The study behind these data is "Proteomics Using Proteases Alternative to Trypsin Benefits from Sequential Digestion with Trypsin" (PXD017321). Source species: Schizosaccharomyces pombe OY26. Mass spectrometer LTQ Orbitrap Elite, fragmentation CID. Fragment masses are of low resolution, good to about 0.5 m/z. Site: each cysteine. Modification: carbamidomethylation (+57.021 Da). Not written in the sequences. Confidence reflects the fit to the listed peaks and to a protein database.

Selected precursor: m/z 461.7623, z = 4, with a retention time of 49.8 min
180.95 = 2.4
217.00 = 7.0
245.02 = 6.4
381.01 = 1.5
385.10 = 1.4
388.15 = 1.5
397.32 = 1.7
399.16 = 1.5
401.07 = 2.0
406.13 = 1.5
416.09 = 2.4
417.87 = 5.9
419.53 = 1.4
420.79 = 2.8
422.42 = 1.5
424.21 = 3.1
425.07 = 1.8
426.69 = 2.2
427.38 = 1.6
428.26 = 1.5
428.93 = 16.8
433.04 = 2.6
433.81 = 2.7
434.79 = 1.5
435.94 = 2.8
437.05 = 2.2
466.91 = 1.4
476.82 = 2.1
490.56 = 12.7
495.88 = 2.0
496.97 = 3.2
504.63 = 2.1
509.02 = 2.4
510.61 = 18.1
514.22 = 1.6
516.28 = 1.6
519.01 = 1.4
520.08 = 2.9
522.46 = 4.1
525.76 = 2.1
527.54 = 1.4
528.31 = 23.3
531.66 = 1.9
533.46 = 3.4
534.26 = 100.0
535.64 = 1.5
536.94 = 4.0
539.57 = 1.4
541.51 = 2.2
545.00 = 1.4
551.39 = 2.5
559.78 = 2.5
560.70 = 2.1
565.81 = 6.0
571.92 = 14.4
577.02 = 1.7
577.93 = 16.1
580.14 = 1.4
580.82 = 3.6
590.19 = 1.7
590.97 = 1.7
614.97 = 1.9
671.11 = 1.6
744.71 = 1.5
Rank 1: DEATAKVIKKYEAHKI
Match probability: 0.99
Alternatives: none found
Calculated mass: 1843.0203 Da | Explained intensity: 44% | Bonds covered: 4 of 15 | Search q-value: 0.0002 | Protein match: Probable UTP--glucose-1-phosphate uridylyltransferase (fyu1, P78811) | Residues: 170-185 | Organism: Schizosaccharomyces pombe
Fragment annotation: 217.00: a2; 245.02: b2; 509.02: y8(2+); 510.61: y13(3+); 534.26: y14(3+); 571.92: b15(3+)